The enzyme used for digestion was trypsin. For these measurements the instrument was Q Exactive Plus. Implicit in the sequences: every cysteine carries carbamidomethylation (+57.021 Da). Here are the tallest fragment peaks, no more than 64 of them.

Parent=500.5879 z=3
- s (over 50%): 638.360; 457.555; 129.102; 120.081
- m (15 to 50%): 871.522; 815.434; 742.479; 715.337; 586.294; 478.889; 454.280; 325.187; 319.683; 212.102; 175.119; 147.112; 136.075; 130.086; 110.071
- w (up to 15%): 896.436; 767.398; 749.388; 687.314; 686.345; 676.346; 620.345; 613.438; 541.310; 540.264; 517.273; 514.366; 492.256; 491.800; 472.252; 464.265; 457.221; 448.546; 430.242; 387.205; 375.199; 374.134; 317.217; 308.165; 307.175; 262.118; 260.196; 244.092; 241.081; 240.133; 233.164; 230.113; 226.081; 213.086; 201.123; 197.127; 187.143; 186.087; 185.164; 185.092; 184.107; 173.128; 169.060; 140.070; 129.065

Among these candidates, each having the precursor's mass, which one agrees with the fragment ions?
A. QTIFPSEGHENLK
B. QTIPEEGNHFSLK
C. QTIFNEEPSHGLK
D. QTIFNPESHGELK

QTIFNEEPSHGLK, option C.

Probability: 99%
Explained peaks: immonium H 110.071, immonium F 120.081, y1-H2O 129.102, y1-NH3 130.086, y1 147.112, internal PS 185.092, b2-H2O 212.102, b2-NH3 213.086, internal NE-H2O 226.081, b2 230.113, internal NE 244.092, y2 260.196, internal FN 262.118, y3 317.217, y6++ 319.683, b3-H2O 325.187, y7-H2O++ 375.199, y4 454.280, b4-H2O 472.252, internal PSHGL 492.256, y5 541.310, b5-H2O 586.294, y6-H2O 620.345, y6 638.360, y12++ 686.345, b6-H2O 715.337, y7-H2O 749.388, y7 767.398, y8 896.436